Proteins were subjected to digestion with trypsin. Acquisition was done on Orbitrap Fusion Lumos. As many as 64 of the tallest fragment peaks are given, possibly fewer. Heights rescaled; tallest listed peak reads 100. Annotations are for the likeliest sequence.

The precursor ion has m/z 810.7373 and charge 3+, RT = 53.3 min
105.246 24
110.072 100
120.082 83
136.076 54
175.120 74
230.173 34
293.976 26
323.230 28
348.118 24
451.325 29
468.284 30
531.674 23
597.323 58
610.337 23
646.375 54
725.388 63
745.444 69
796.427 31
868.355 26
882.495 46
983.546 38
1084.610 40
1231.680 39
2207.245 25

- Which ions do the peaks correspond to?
  110.072 is H immonium | 120.082 is F immonium | 136.076 is Y immonium | 175.120 is y1 | 468.284 is b1 | 597.323 is b2 | 646.375 is y5 | 725.388 is b3 | 745.444 is y6 | 796.427 is b4 | 882.495 is y7 | 983.546 is y8 | 1084.610 is y9 | 1231.680 is y10

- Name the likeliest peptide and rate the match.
  1. (tmtpro)-YEQAC(cam)NEFTTHVMNLLR: 99%

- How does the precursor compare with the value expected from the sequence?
  Compared with the calculated m/z (810.7337), the error amounts to +4.5 ppm.

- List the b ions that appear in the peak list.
  b1, b2, b3 and b4.